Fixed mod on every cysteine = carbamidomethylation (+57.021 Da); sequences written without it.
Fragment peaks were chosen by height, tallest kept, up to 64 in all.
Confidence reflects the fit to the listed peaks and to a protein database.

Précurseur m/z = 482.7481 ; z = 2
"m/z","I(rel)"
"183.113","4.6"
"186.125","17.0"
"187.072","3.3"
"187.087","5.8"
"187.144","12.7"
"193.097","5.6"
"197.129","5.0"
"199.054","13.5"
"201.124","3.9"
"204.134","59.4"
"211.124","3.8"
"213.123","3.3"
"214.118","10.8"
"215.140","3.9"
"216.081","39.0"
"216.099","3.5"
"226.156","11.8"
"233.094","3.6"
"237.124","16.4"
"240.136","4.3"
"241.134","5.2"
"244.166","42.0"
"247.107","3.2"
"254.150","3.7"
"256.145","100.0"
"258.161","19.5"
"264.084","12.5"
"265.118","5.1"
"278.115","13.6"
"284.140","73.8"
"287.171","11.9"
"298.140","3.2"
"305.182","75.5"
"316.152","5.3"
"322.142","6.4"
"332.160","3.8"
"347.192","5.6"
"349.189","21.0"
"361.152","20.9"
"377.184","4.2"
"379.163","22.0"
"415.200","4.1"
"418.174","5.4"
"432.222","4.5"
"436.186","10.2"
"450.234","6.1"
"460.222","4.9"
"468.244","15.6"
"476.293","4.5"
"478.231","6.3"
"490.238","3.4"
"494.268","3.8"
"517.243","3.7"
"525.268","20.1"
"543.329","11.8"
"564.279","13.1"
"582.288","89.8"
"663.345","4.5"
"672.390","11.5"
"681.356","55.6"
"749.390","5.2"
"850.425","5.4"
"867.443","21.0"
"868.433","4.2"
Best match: PWVGGYTGK [0.99]
Calculated mass: 963.4814 Da
Explained intensity: 64%
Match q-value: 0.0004
Observed mass: 963.482 Da
Fragment annotation: 204.13 y2; 305.18 y3; 468.24 y4; 525.27 y5; 582.29 y6; 681.36 y7; 867.44 y8; 284.14 b2; 186.13 y2-H2O; 287.17 y3-H2O; 450.23 y4-H2O; 564.28 y6-H2O; 663.35 y7-H2O; 256.15 a2; 214.12 VGG internal; 237.12 YT-CO internal; 247.11 YT-H2O internal; 265.12 YT internal; 278.12 GGY internal; 322.14 GYT internal; 377.18 VGGY internal; 379.16 GGYT internal

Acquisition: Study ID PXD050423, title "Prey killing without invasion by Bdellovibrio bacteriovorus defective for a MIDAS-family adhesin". Sample details: organism: Escherichia coli prey with Bdellovibrio bacteriovorus predator; strain: B. bacteriovorus HD100 Δbd0875 on E. coli S17-1; material: empty bdelloplasts enriched by Percoll gradient; genotype: predator deletion of bd0875 (MIDAS adhesin). Protease used: trypsin. Mass spectrometer Q Exactive, fragmentation HCD.